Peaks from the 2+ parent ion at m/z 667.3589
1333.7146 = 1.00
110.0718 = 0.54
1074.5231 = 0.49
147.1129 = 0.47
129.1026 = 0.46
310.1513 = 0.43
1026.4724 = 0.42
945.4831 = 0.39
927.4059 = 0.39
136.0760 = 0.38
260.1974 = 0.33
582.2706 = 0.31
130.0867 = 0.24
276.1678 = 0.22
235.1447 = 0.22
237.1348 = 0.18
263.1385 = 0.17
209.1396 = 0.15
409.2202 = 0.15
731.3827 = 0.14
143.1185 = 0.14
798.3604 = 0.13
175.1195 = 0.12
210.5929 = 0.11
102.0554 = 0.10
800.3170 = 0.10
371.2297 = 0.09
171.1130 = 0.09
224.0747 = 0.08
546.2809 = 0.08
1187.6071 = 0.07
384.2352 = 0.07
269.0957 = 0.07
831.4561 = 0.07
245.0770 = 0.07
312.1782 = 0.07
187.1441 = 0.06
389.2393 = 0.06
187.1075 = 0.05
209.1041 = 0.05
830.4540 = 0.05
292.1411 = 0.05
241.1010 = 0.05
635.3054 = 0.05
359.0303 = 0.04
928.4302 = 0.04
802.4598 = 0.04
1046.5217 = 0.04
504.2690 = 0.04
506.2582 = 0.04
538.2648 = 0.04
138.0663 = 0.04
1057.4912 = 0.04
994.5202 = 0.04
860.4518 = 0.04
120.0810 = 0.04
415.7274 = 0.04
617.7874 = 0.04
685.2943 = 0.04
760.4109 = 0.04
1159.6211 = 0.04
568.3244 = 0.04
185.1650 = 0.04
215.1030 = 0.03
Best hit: RNLPSYVDELK
P(correct): 99%
Calculated monoisotopic mass: 1332.7038 Da | Precursor mass error: -0.4 ppm | Bonds covered: 7 of 10 | Protein: 23S rRNA (guanosine(2553)-2'-O)-methyltransferase RlmP (rlmP, P94538) | Protein's organism: Bacillus subtilis
Annotated peaks:
1333.7146 = 1.00 (parent)
110.0718 = 0.54 (?)
1074.5231 = 0.49 (b9)
147.1129 = 0.47 (y1)
129.1026 = 0.46 (y1-H2O)
310.1513 = 0.43 (?)
1026.4724 = 0.42 (?)
945.4831 = 0.39 (b8)
927.4059 = 0.39 (?)
136.0760 = 0.38 (Y immonium)
260.1974 = 0.33 (y2)
582.2706 = 0.31 (?)
130.0867 = 0.24 (y1-NH3)
276.1678 = 0.22 (?)
235.1447 = 0.22 (?)
237.1348 = 0.18 (?)
263.1385 = 0.17 (?)
209.1396 = 0.15 (?)
409.2202 = 0.15 (?)
731.3827 = 0.14 (b6)
143.1185 = 0.14 (?)
798.3604 = 0.13 (?)
175.1195 = 0.12 (?)
210.5929 = 0.11 (?)
102.0554 = 0.10 (E immonium)
800.3170 = 0.10 (?)
371.2297 = 0.09 (y3-H2O)
171.1130 = 0.09 (?)
224.0747 = 0.08 (?)
546.2809 = 0.08 (?)
1187.6071 = 0.07 (b10)
384.2352 = 0.07 (b3)
269.0957 = 0.07 (?)
831.4561 = 0.07 (?)
245.0770 = 0.07 (?)
312.1782 = 0.07 (?)
187.1441 = 0.06 (?)
389.2393 = 0.06 (y3)
187.1075 = 0.05 (?)
209.1041 = 0.05 (?)
830.4540 = 0.05 (b7)
292.1411 = 0.05 (?)
241.1010 = 0.05 (?)
635.3054 = 0.05 (?)
359.0303 = 0.04 (?)
928.4302 = 0.04 (?)
802.4598 = 0.04 (a7)
1046.5217 = 0.04 (a9)
504.2690 = 0.04 (y4)
506.2582 = 0.04 (?)
538.2648 = 0.04 (?)
138.0663 = 0.04 (?)
1057.4912 = 0.04 (b9-NH3)
994.5202 = 0.04 (?)
860.4518 = 0.04 (?)
120.0810 = 0.04 (?)
415.7274 = 0.04 (b7²⁺)
617.7874 = 0.04 (?)
685.2943 = 0.04 (?)
760.4109 = 0.04 (?)
1159.6211 = 0.04 (?)
568.3244 = 0.04 (b5)
185.1650 = 0.04 (?)
215.1030 = 0.03 (?)

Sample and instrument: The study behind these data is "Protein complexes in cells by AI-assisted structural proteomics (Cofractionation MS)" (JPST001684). Species: Bacillus subtilis subsp. subtilis str. 168. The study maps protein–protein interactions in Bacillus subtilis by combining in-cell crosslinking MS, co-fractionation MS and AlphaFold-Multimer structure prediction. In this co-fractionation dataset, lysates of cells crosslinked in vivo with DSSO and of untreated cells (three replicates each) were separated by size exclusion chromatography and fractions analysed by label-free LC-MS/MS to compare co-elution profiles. The sample: strain: 168. Protease: trypsin. Instrument of acquisition: Q Exactive.